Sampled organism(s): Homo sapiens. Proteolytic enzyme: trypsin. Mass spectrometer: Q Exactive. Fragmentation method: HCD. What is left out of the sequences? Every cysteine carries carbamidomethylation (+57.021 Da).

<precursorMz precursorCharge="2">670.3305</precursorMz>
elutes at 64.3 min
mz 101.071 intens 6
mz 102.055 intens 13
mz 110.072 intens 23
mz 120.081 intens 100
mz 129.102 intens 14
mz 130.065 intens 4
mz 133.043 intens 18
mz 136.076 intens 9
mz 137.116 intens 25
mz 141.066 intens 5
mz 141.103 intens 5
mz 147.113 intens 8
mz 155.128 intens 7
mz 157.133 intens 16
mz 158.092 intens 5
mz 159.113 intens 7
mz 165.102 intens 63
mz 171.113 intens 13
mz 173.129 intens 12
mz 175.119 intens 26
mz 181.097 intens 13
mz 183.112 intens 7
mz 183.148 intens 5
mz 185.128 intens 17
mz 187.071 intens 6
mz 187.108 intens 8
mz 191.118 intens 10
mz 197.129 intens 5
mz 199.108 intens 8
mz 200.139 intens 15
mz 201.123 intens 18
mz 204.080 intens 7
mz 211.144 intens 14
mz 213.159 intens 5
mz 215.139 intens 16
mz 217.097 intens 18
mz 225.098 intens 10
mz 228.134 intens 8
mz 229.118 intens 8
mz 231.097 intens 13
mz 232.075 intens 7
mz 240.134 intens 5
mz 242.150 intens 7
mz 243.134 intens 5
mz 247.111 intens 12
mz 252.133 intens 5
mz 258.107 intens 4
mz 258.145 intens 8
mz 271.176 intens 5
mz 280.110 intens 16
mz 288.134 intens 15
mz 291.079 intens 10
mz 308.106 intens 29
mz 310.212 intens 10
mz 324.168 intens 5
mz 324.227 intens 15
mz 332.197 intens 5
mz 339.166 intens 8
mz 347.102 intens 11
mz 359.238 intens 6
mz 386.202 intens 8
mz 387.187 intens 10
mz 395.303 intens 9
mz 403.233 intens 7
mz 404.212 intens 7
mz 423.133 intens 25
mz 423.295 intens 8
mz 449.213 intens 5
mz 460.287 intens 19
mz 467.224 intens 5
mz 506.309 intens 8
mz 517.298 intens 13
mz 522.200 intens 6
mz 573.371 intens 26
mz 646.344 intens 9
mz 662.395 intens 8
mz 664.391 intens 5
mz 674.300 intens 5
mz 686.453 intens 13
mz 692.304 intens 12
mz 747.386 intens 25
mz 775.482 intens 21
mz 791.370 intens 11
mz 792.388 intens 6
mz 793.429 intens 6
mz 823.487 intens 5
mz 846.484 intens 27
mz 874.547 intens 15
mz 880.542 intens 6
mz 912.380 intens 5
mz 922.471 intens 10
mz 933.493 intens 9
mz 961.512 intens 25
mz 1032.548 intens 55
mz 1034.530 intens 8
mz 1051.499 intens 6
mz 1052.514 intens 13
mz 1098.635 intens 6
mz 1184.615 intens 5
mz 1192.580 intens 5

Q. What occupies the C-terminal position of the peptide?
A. Arginine, i.e. R.

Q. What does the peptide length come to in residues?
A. It has 11 residues.

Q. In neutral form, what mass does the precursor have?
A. Computed: 1338.646 Da. Method: (m/z − 1.00728) × 2.

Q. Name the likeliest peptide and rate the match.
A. FCADCIITALR 99%

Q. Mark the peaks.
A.
ion	m/z
F immonium	120.08
y9	1032.55
b2	308.11
y7	846.48
y1	175.12
y5	573.37
y8	961.51
y4	460.29
C(cam) immonium	133.04
a2	280.11
y6	686.45
internal-CAD	347.10
y3	359.24
y2-NH3	271.18
y10	1192.58
y1-NH3	158.09

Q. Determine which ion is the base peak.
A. The peak at m/z 120.081 is assigned to F immonium, which represents the immonium ion of phenylalanine.